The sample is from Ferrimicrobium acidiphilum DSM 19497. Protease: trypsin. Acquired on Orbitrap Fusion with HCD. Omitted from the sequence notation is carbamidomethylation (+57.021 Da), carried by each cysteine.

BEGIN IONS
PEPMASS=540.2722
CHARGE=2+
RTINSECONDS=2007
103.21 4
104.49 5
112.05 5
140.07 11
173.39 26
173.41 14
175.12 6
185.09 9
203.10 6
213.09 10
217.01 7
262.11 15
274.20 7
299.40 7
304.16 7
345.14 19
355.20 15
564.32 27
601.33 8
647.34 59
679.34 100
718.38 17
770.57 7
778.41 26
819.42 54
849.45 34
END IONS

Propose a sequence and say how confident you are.
ETAVDFLQ(deam)R
Confidence: 0.99
Alternatives: none found

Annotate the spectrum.
mz,ion
175.12,y1+
304.16,y2+
564.32,y4+
679.34,y5+
778.41,y6+
849.45,y7+
213.09,b2-H2O+
203.10,a2+

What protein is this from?
DUF885 domain-containing protein (FEAC_05090, A0A0D8FX93), residues 471 to 479.

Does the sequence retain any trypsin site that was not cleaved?
The peptide contains none.

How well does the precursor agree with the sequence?
m/z calculated: 540.2720. Resulting error: +0.3 ppm.

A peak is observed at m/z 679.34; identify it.
The ion observed at m/z 679.34 is y5+. It represents the last 5 residues (DFLQR), charge 1+.